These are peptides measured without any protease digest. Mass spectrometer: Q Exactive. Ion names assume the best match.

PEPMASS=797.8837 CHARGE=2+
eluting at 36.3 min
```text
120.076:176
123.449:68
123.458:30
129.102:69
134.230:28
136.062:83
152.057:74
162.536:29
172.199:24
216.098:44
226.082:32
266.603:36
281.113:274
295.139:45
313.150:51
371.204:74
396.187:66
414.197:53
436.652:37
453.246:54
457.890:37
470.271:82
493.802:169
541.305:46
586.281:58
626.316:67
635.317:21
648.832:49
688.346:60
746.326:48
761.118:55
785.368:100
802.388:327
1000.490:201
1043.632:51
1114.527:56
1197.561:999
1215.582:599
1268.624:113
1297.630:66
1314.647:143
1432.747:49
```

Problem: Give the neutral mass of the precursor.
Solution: First m/z − 1.00728, then × 2: 1593.753 Da.

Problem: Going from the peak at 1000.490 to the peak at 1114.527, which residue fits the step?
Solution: Observed 114.037, residue mass 114.043, matched to asparagine (N).

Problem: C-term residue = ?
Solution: Aspartate (D).

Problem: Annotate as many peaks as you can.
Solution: 281.113 [y_2 +FD], 371.204 [b_3 +KNQ], 470.271 [b_4 +V], 541.305 [b_5 +A], 688.346 [b_6 +M[Oxidation]], 802.388 [b_7 +N], 1000.490 [b_9 +PT], 1114.527 [b_10 +N], 1215.582 [b_11 +T], 1314.647 [b_12 +V], 453.246 [b_4-NH3], 785.368 [b_7-NH3], 1197.561 [b_11-H2O], 1297.630 [b_12-NH3], 216.098 [int TN], 295.139 [int NPT-H2O], 313.150 [int NPT], 414.197 [int PTNT]

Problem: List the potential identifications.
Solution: KNQVAM[Oxidation]NPTNTVFD
Probability correct: 99%
Alternatives: -

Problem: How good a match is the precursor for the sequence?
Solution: The theoretical m/z is 797.8801, which gives an error of +4.5 ppm.

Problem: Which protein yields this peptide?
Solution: Heat shock cognate 71 kDa protein (HSPA8, P11142), residues 56 to 69.